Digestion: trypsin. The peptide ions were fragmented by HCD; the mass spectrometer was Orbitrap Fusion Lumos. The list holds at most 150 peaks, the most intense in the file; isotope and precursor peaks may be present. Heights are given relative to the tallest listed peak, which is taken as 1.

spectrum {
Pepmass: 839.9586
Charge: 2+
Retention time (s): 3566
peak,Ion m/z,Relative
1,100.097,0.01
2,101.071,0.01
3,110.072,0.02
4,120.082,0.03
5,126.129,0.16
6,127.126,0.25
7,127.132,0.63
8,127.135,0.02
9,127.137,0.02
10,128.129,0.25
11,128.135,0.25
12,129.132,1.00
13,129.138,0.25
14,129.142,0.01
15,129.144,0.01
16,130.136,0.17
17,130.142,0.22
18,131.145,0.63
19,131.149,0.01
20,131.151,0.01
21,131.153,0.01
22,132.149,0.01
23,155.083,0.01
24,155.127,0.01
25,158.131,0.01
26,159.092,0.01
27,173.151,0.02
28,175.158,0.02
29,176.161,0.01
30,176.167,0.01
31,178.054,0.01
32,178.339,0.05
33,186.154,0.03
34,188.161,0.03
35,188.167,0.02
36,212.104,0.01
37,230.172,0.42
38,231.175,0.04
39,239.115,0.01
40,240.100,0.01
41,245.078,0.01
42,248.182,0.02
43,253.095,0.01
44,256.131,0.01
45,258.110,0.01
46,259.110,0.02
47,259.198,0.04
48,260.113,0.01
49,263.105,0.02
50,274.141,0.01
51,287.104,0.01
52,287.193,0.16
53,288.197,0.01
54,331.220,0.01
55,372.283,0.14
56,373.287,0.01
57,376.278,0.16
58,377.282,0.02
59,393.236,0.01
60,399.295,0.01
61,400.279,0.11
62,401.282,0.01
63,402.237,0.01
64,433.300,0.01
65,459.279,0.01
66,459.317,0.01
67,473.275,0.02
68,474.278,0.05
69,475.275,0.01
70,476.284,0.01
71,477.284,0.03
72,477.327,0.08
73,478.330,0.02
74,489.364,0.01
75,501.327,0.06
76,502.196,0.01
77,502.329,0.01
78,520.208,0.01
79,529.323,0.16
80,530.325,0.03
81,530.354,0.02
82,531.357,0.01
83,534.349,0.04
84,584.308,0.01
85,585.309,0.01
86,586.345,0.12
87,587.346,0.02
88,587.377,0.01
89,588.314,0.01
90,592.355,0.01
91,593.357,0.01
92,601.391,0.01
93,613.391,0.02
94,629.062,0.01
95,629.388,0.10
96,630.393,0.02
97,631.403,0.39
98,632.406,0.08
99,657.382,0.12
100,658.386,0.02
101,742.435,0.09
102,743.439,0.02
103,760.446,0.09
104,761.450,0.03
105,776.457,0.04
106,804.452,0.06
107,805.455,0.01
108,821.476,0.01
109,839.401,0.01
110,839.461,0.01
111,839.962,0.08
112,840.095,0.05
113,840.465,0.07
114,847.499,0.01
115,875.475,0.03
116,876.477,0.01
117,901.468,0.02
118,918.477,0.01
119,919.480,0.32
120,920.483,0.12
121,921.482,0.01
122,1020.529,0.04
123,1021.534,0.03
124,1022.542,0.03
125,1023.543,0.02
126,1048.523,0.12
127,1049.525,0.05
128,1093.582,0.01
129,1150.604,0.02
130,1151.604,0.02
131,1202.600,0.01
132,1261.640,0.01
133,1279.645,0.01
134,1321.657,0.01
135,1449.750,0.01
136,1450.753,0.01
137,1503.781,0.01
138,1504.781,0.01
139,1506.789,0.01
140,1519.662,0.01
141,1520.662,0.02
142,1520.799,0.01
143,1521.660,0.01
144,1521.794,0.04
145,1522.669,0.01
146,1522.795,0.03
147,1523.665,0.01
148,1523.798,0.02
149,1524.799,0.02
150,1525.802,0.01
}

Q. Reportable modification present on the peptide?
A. Yes. The peptide carries the following: a TMT 6/10/11-plex tag on the N-terminus and a TMT 6/10/11-plex tag on K12.

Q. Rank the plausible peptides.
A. (+229.16)-GIEGAFDEPGTK(+229.16) 0.99

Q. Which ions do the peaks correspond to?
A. imm. F (120.082), tag reporter (126.129), tag reporter (127.126), tag reporter (127.132), tag reporter (127.135), tag reporter (127.137), tag reporter (128.129), tag reporter (128.135), tag reporter (129.132), tag reporter (129.138), tag reporter (129.142), tag reporter (129.144), tag reporter (130.136), tag reporter (130.142), tag reporter (131.145), tag reporter (131.149), tag reporter (131.151), int(PG) (155.083), whole tag (230.172), whole tag M+1 (231.175), int(EGA-H2O) (240.100), int(DE) (245.078), int(PGT) (256.131), int(EGA) (258.110), a1 (259.198), int(FD) (263.105), b1 (287.193), b1 M+1 (288.197), a2 (372.283), a2 M+1 (373.287), y1 (376.278), y1 M+1 (377.282), b2 (400.279), b2 M+1 (401.282), y2-H2O (459.317), y2 (477.327), y2 M+1 (478.330), a3 (501.327), a3 M+1 (502.329), b3 (529.323), b3 M+1 (530.325), y3 (534.349), b4 (586.345), b4 M+1 (587.346), y4-H2O (613.391), a5 (629.388), a5 M+1 (630.393), y4 (631.403), y4 M+1 (632.406), b5 (657.382), b5 M+1 (658.386), y5-H2O (742.435), y5-H2O M+1 (743.439), y5 (760.446), y5 M+1 (761.450), a6 (776.457), b6 (804.452), b6 M+1 (805.455), precursor++ (839.962), precursor++ M+1 (840.465), y6 (875.475), y6 M+1 (876.477), b7-H2O (901.468), b7 (919.480), b7 M+1 (920.483), b7 M+2 (921.482), a8 (1020.529), a8 M+1 (1021.534), y7 (1022.542), y7 M+1 (1023.543), b8 (1048.523), b8 M+1 (1049.525), y8 (1093.582), y9 (1150.604), y9 M+1 (1151.604), b10 (1202.600), y10-H2O (1261.640), y10 (1279.645)

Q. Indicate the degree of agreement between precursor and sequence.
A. Theoretical m/z 839.9562; mass error +2.8 ppm.